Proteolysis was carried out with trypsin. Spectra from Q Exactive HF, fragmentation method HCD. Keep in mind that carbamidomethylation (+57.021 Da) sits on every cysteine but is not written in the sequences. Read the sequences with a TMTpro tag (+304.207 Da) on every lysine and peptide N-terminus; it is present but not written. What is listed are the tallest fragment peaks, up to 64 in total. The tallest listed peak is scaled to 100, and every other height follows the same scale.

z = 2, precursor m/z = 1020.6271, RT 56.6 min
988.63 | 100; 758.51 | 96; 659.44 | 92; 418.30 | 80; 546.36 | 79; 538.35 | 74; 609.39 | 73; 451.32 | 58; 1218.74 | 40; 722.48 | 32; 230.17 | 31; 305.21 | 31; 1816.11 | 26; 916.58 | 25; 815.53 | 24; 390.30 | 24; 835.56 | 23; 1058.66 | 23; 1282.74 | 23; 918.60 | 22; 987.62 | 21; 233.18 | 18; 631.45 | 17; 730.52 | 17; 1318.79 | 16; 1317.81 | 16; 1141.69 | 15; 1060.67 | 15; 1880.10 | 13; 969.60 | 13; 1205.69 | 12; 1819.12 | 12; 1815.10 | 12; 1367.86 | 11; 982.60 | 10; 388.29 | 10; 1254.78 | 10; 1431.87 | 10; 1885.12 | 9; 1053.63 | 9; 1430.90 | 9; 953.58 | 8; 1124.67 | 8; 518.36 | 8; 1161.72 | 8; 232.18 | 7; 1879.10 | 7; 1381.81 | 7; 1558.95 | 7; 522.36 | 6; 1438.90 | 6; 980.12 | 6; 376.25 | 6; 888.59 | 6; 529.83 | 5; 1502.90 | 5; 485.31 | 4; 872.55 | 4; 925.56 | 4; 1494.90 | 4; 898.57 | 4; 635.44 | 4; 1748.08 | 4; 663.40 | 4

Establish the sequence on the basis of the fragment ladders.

Precursor m/z 1020.6271, charge 2+, neutral mass 2039.240 Da.

y-ion series, C-terminus onward, starting at 19.018 (water plus a proton):
y1 451.32: +432.30 = K(+304.21)
y2 538.35: +87.03 = S
y3 609.39: +71.04 = A
y4 722.48: +113.09 = L/I
y5 835.56: +113.08 = L/I
y6 982.60: +147.04 = M(+15.99)
y7 1053.63: +71.03 = A
y8 1124.67: +71.04 = A
y10 1282.74: +158.07 = a mass that would fit A + S, or G + T
y11 1381.81: +99.07 = V
y12 1494.90: +113.09 = L/I
MH+ - last y ion: 545.35 = a mass that would fit L/I + Q, after taking off the terminal +304.21

b series read N-terminus first; origin at a proton (1.007):
b1 418.30: +417.29 = L/I with the terminal +304.21
b2 546.36: +128.06 = Q
b3 659.44: +113.08 = L/I
b4 758.51: +99.07 = V
b5 815.53: +57.02 = G
b6 916.58: +101.05 = T
b7 987.62: +71.04 = A
b8 1058.66: +71.04 = A
b9 1205.69: +147.03 = M(+15.99)
b10 1318.79: +113.10 = L/I
b11 1431.87: +113.08 = L/I
b12 1502.90: +71.03 = A
Spacing between the final b ion and MH+ minus water: 519.34 = a mass that would fit K(+304.21) + S

Match = LQLVGTAAM[Oxidation]LLASK, mass (calc.) = 2039.231 Da. Note that the steps do not separate L from I.

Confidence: 99%
Interpreted peaks: 988.63 prec-CH4SO++, 758.51 b4, 659.44 b3, 418.30 b1, 546.36 b2, 538.35 y2, 609.39 y3, 451.32 y1, 1218.74 y10-CH4SO, 722.48 y4, 305.21 whole tag, 916.58 b6, 815.53 b5, 390.30 a1, 835.56 y5, 1058.66 b8, 1282.74 y10, 918.60 y6-CH4SO, 987.62 b7, 631.45 a3, 730.52 a4, 1318.79 b10, 1317.81 y11-CH4SO, 1141.69 b9-CH4SO, 1060.67 y8-CH4SO, 969.60 b7-H2O, 1205.69 b9, 1367.86 b11-CH4SO, 982.60 y6, 1254.78 b10-CH4SO, 1431.87 b11, 1053.63 y7, 1430.90 y12-CH4SO, 1124.67 y8, 518.36 a2, 1161.72 y9-CH4SO, 1381.81 y11, 1558.95 y13-CH4SO, 1438.90 b12-CH4SO, 888.59 a6, 1502.90 b12, 1494.90 y12, 898.57 b6-H2O